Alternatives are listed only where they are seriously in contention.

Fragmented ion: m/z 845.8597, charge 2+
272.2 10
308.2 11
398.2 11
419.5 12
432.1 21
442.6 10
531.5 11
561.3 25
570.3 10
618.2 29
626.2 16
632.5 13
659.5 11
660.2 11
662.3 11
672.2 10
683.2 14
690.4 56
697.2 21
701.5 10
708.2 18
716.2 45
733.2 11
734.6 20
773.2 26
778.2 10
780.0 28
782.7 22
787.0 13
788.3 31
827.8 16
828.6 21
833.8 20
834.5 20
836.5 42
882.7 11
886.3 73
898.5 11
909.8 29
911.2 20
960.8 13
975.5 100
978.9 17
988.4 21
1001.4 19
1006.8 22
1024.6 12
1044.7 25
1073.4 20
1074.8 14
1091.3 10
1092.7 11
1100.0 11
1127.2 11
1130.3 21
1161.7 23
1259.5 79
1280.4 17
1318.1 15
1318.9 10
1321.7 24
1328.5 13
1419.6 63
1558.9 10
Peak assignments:
272.2	y2 +PR
432.1	y3 +C(cam)
561.3	y4 +E
690.4	y5 +E
975.5	y8 +GLD
716.2	b6
773.2	b7 +G
886.3	b8 +L
1001.4	b9 +D
1130.3	b10 +E
1259.5	b11 +E
1419.6	b12 +C(cam)
672.2	y5-H2O
618.2	b6-H3PO4
1161.7	b11-H3PO4
1321.7	b12-H3PO4
788.3	b8-H3PO4 or y6-NH3
836.5	prec-H2O^2
Sequence: (pyro)-QPIS(ph)QVGLDEEC(cam)PR
Chance of being right: 99%
Close rivals: none
Mods: cyclisation to pyroglutamate on the N-terminus, phosphorylation on S4 and carbamidomethylation on C12
Precursor error: -1.2 ppm
Intensity explained: 50%
Neutral mass: 1689.705 Da
Order not fixed by the main ion series: Q1-V6, P13-R14

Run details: Recorded for this sample: organism: Chlamydomonas reinhardtii; material: cells; genotype: tar1-1 mutant; medium: photoautotrophic, nitrogen-deficient, air with 5% CO2. The protein sample was treated with trypsin for digestion. Mass spectrometer used: LTQ Orbitrap. MS2 resolution: low (0.5 m/z tolerance).